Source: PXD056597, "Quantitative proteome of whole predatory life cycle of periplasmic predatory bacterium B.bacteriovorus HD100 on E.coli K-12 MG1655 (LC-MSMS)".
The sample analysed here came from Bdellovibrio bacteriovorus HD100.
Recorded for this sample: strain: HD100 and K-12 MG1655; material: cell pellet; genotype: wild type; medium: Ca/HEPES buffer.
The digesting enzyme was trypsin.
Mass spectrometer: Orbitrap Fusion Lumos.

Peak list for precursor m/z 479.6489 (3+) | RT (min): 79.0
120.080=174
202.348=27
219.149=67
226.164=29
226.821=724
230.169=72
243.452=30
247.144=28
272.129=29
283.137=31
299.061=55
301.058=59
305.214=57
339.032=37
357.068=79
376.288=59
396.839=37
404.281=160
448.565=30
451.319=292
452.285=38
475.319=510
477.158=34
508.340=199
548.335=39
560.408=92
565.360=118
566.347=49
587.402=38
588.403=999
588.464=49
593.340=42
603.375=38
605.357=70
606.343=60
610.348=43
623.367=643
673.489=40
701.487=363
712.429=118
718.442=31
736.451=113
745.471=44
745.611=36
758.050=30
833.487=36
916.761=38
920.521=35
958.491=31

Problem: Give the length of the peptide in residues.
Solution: It contains 7 residues.

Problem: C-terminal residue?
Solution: Lysine, K.

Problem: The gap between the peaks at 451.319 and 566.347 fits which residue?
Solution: Gap of 115.028 observed, consistent with residue mass 115.027 for aspartate (D).

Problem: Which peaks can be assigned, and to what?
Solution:
m/z 451.319: y1 +K[TMTpro]
m/z 226.164: y1++
m/z 566.347: y2 +D
m/z 623.367: y3 +G
m/z 736.451: y4 +I
m/z 475.319: b1 +[Acetyl]-K[TMTpro]
m/z 588.403: b2 +L
m/z 701.487: b3 +I
m/z 548.335: y2-H2O
m/z 605.357: y3-H2O
m/z 606.343: y3-NH3
m/z 718.442: y4-H2O
m/z 560.408: a2
m/z 673.489: a3
m/z 305.214: tag ion

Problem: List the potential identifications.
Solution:
1. [Acetyl]-K[TMTpro]LIIGDK[TMTpro] [confident, 99%]

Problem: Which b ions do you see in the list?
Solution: b1, b2 and b3.

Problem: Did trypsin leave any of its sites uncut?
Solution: 1 altogether: after K1.

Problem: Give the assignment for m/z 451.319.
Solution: For m/z 451.319, the assignment is y1: the last residue (K), charge 1+.